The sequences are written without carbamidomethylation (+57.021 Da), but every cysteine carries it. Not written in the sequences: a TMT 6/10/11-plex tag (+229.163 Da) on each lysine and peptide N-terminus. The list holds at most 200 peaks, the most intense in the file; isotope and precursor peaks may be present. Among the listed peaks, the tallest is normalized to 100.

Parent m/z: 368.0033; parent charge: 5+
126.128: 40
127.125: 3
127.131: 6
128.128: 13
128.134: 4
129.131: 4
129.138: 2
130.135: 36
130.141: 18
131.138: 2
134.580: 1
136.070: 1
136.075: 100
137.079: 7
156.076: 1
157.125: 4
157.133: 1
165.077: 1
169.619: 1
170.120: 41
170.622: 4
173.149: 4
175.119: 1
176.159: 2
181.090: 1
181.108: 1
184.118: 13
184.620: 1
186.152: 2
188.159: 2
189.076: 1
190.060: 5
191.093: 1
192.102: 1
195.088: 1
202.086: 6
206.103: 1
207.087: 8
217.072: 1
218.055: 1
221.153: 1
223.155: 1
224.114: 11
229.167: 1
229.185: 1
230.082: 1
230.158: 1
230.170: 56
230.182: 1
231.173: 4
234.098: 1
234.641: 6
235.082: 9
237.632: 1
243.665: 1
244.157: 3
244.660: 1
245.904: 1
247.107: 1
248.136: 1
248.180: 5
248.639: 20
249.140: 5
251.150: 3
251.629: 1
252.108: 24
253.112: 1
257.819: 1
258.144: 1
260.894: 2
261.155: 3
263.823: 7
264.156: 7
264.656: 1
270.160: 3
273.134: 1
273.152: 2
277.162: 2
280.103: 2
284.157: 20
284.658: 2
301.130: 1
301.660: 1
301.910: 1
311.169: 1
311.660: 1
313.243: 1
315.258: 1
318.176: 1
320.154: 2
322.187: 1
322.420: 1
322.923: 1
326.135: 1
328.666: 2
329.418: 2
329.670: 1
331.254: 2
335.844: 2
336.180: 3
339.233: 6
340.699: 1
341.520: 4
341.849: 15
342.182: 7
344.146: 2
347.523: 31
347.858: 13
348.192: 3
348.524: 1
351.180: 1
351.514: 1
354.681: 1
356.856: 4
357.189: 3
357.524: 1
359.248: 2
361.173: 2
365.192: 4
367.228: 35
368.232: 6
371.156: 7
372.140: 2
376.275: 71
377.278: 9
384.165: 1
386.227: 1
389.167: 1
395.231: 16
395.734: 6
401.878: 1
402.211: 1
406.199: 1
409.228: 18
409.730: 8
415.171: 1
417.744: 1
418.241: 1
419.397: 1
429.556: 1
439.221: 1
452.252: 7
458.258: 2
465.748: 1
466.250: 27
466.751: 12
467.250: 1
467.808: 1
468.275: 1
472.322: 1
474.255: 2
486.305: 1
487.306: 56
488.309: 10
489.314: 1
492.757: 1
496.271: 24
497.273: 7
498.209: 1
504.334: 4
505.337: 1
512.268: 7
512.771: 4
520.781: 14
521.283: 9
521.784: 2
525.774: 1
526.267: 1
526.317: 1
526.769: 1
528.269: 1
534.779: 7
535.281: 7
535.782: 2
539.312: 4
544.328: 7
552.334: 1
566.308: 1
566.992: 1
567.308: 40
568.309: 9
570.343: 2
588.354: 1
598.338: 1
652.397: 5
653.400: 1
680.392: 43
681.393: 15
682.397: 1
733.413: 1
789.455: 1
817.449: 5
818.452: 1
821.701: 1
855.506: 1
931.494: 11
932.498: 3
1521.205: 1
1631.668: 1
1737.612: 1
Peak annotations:
tag reporter	126.128
tag reporter	127.125
tag reporter	127.131
tag reporter	128.128
tag reporter	128.134
tag reporter	129.131
tag reporter	129.138
tag reporter	130.135
tag reporter	130.141
tag reporter	131.138
Imm-Y	136.075
Imm-Y isotope	137.079
b1++	184.118
b1++ isotope	184.620
internal-LH-CO	223.155
internal-HN-CO	224.114
whole tag	230.170
whole tag isotope	231.173
y2-NH3++	244.157
y2-NH3++ isotope	244.660
b2++	248.639
b2++ isotope	249.140
internal-LH	251.150
internal-HN	252.108
internal-HN isotope	253.112
internal-HY-CO	273.134
b5+++	273.152
b3++	284.157
b3++ isotope	284.658
internal-HY	301.130
b6+++	311.169
internal-ALH	322.187
a1+	339.233
b4++	340.699
b7+++	356.856
b7+++ isotope	357.189
b7+++ 2nd isotope	357.524
y1-NH3+	359.248
internal-LHN	365.192
y1+	376.275
y1+ isotope	377.278
internal-HNH	389.167
b5++	409.228
b5++ isotope	409.730
internal-NHY	415.171
b6++	466.250
b6++ isotope	466.751
b6++ 2nd isotope	467.250
a2+	468.275
y2-NH3+	487.306
y2-NH3+ isotope	488.309
y2-NH3+ 2nd isotope	489.314
b2+	496.271
b2+ isotope	497.273
y2+	504.334
y2+ isotope	505.337
b7-H2O++	525.774
b7-NH3++	526.267
b7-NH3++ isotope	526.769
b7++	534.779
b7++ isotope	535.281
b7++ 2nd isotope	535.782
a3+	539.312
b3+	567.308
b3+ isotope	568.309
y3-NH3+	588.354
a4+	652.397
a4+ isotope	653.400
b4+	680.392
b4+ isotope	681.393
b4+ 2nd isotope	682.397
a5+	789.455
b5+	817.449
b5+ isotope	818.452
b6+	931.494
b6+ isotope	932.498
Peptide call: HEALHNHYTQK
Estimated probability: 99%
PTMs: only the fixed ones | Formula: C76[13C]8H128N22[15N]2O22 | Share of listed intensity explained: 67% | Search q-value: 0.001 | Peptide ends: one end was not made by the enzyme

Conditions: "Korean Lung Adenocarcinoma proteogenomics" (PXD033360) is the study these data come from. Organism: Homo sapiens. The sample: material: lung tissue; clinical group: never-smoker lung adenocarcinoma without EGFR or ALK alteration; extract: tryptic peptides, high-pH reversed-phase fraction, global proteome; fraction: 17. The proteins had been digested by trypsin. The instrument in this experiment was Q Exactive; ions were fragmented by HCD.